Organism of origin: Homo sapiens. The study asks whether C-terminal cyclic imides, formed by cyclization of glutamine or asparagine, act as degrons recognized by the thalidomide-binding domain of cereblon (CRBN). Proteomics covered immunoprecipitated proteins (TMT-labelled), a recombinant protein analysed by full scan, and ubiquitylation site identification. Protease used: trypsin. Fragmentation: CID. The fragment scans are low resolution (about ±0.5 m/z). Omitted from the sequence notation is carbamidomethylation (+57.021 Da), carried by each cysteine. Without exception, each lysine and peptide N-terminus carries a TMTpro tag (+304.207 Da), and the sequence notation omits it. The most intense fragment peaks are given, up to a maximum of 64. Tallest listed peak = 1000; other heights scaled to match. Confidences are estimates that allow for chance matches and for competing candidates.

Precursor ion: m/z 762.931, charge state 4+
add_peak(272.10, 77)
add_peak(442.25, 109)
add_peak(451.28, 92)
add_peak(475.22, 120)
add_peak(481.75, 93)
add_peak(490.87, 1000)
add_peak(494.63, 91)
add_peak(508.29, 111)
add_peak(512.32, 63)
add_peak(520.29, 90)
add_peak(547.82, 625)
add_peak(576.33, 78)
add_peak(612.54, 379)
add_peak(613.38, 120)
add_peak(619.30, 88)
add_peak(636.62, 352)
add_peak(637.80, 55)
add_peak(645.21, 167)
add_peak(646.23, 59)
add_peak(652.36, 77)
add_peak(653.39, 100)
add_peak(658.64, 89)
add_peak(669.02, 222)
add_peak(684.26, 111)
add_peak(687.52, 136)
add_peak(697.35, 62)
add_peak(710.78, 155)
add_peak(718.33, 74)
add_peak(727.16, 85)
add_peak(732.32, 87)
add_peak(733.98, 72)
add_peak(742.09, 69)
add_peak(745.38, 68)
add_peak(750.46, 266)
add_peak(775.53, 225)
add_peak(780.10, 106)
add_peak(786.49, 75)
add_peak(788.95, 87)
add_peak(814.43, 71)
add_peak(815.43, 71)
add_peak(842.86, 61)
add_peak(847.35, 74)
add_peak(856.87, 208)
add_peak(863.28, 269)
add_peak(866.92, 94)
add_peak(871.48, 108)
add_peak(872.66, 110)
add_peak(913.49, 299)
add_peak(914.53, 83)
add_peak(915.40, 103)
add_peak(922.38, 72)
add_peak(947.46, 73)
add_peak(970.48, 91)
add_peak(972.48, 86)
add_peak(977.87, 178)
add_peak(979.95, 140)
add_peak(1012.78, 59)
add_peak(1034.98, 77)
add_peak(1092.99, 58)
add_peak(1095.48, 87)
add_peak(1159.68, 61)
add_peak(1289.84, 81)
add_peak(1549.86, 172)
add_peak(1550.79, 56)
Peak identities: {"442.25": "y2^2+", "451.28": "y1", "475.22": "b2", "490.87": "y3^2+", "547.82": "y4^2+", "612.54": "y5^2+", "636.62": "b9-18^2+", "645.21": "b9^2+", "669.02": "y6^2+", "697.35": "y12^3+", "710.78": "b10^2+", "750.46": "y7^2+", "775.53": "b11^2+", "856.87": "b12^2+", "871.48": "y9-18^2+", "913.49": "b13^2+", "977.87": "b14^2+", "1034.98": "b15^2+", "1289.84": "b9", "1549.86": "b11", "1550.79": "b11 isotope"}
Sequences that fit:
#1 GIIWGEDTLMEYLENPKK, probability 0.99
Modifications: only the fixed ones; Calculated mass: 3047.6823 Da; Source protein: Cytochrome c (CYCS, P99999); Residues: 57-74; Taxon: Homo sapiens; Neutral mass: 3047.695 Da